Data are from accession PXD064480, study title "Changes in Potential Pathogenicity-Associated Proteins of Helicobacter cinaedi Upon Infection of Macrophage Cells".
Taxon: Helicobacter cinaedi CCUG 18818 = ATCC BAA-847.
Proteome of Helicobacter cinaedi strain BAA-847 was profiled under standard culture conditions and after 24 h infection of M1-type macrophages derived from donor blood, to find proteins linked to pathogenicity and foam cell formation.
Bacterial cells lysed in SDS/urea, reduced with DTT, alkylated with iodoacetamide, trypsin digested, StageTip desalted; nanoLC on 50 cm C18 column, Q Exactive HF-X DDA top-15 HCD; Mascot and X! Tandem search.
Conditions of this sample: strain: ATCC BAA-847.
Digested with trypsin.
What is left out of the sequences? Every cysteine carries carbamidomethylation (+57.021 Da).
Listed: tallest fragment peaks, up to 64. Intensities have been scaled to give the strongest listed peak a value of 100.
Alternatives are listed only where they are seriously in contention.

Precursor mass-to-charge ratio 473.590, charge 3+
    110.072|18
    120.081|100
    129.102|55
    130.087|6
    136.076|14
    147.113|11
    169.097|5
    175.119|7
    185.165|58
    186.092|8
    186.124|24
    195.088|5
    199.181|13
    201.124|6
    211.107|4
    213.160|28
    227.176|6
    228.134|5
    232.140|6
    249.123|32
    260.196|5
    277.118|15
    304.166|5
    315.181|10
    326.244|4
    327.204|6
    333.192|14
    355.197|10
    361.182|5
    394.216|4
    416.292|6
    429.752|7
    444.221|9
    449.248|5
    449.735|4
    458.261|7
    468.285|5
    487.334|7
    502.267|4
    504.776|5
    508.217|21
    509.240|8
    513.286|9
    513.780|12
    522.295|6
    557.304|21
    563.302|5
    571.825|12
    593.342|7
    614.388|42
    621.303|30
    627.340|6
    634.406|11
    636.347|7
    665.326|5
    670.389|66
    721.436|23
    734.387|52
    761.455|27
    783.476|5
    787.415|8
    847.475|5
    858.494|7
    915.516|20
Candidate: FEVQGHSFAIRK (0.99)
Modifications: none; Chemical formula: C65H99N19O17; Calculated mass: 1417.7466 Da; Matched intensity: 39%; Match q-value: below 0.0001; From protein: Isoleucine--tRNA ligase (ileS, A0AAI8MPZ0); Location: 894-905; Residues whose order the peaks leave open: I10-R11
Peak assignments: {"imm H": 110.072, "imm F": 120.081, "y1-H2O": 129.102, "y1-NH3": 130.087, "y1": 147.113, "a2": 249.123, "b2": 277.118, "y3": 416.292, "y7^2": 429.752, "y8^2": 458.261, "y4": 487.334, "y9-H2O^2": 513.286, "y9-NH3^2": 513.780, "y9^2": 522.295, "y10^2": 571.825, "y11-H2O^2": 627.340, "y5": 634.406, "y11^2": 636.347, "y6": 721.436, "y7": 858.494, "y8": 915.516}
Likely also present: VIIIM(ox)EGR (2+), giving y1 175.119, b2 213.160, y2 232.140, b3 326.244, y3 361.182, y4 508.217, y5 621.303, y6 734.387, y7 847.475